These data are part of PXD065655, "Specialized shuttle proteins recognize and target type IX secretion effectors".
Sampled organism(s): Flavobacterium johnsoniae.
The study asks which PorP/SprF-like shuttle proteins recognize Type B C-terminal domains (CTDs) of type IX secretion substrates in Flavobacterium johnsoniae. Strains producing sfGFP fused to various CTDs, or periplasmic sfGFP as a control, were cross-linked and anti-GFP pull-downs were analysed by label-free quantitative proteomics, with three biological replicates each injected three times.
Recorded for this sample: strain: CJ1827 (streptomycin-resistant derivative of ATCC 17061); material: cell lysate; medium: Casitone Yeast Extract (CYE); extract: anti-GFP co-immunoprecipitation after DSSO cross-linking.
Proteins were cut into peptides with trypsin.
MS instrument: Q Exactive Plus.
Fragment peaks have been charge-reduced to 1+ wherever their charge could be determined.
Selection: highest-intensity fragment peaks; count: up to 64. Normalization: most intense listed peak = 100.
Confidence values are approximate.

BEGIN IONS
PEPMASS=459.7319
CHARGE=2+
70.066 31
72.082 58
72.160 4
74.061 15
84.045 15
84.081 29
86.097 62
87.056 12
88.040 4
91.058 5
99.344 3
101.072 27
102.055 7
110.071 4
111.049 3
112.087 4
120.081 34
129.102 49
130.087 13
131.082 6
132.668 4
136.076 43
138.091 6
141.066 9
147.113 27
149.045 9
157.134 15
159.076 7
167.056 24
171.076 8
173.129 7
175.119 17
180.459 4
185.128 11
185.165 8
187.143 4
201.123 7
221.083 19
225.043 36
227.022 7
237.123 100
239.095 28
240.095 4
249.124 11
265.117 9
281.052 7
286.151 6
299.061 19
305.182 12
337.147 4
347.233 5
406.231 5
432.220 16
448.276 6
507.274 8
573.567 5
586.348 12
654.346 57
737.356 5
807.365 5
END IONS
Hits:
  TYFTTSAK - 0.99
Precursor error: -0.2 ppm | Share of listed intensity explained: 42% | Bond coverage: 5 of 7 | Source protein: GLPGLI family protein (Fjoh_0605, A5FMD5) | Taxon: Flavobacterium johnsoniae
Identified fragments:
74.061	a1
84.081	immonium K-NH3
120.081	immonium F
129.102	y1-H2O
130.087	y1-NH3
136.076	immonium Y
147.113	y1
201.123	y2-NH3
237.123	a2
265.117	b2
305.182	y3
406.231	y4
507.274	y5
654.346	y6